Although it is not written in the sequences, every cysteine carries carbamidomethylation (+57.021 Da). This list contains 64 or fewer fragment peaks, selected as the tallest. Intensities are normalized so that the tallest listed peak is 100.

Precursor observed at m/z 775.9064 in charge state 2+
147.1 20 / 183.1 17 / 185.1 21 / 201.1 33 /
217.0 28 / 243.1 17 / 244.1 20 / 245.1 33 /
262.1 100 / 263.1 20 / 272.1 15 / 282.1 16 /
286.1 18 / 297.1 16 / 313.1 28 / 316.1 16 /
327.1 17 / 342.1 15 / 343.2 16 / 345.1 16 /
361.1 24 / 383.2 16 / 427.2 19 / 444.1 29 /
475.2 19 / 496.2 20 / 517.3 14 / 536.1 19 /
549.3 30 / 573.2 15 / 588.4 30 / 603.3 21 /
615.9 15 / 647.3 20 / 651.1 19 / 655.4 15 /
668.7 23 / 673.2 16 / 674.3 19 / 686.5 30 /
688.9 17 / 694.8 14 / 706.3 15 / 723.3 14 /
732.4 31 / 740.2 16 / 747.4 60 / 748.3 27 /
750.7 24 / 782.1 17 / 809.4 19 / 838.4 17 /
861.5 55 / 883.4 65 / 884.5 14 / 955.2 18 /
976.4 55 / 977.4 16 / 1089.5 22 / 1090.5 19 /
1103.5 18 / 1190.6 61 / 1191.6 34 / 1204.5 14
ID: FNVTLDNPTTTTVK (prob. 99%)
Modified residues: none | Chemical formula: C68H111N17O24 | Calculated mass: 1549.7988 Da | Precursor error: -0.3 ppm | Explained intensity: 47% | Bond coverage: 10 of 13 | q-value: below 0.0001 | Protein's organism: Trichodesmium erythraeum
Interpreted peaks: {"y1+ +K": 147.1, "y5+": 549.3, "y7+ +PT": 747.4, "y8+ +N": 861.5, "y9+ +D": 976.4, "y10+ +L": 1089.5, "y11+ +T": 1190.6, "b2+ +FN": 262.1, "b3+ +V": 361.1, "b10+": 1103.5, "b11+ +T": 1204.5, "b2-H2O+": 244.1, "b2-NH3+": 245.1, "b3-H2O+": 343.2, "b4-H2O+": 444.1, "b6-NH3+": 673.2, "b8-H2O+": 883.4, "y7+ M+1": 748.3, "b8-H2O+ M+1": 884.5, "y9+ M+1": 977.4, "y11+ M+1": 1191.6}

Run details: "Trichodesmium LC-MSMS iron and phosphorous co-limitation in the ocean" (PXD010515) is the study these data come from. Sample: Trichodesmium erythraeum IMS101. The sample: strain: IMS101. The digesting enzyme was trypsin. Recorded on Orbitrap Fusion. Fragment tolerance: 0.5 m/z.